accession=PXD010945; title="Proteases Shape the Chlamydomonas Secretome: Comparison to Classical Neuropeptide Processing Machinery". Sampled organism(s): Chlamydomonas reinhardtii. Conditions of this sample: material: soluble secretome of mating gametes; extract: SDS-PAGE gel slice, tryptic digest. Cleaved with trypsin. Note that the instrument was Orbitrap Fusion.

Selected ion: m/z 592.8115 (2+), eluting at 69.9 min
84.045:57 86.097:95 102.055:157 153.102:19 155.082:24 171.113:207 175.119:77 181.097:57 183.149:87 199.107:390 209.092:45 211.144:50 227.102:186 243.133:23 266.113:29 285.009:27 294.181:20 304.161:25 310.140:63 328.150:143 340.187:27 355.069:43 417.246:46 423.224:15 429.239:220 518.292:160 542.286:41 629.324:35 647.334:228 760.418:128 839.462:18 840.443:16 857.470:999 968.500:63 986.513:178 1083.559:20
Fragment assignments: 84.045 E-H2O immonium; 86.097 L/I immonium; 102.055 E immonium; 171.113 a2; 175.119 y1; 181.097 b2-H2O; 183.149 internal PI-CO; 199.107 b2; 209.092 internal PE-H2O; 211.144 internal PI; 227.102 internal PE; 243.133 internal IE; 304.161 y2; 310.140 b3-H2O; 328.150 b3; 340.187 internal EPI; 417.246 y3; 429.239 y7++; 518.292 y4; 542.286 y9++; 629.324 y5-H2O; 647.334 y5; 760.418 y6; 839.462 y7-H2O; 840.443 y7-NH3; 857.470 y7; 968.500 y8-H2O; 986.513 y8; 1083.559 y9
Interpretation: TPEPIETLER
Chance of being right: 99%
Molecular formula: C51H85N13O19; Error: -0.0 ppm; Matched intensity: 96%; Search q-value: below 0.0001; Source protein: pyruvate, phosphate dikinase (CHLRE_17g734548v5, A0A2K3CR97); Location: 369-378; Protein's organism: Chlamydomonas reinhardtii; Observed mass: 1183.608 Da; Order not fixed by the main ion series: none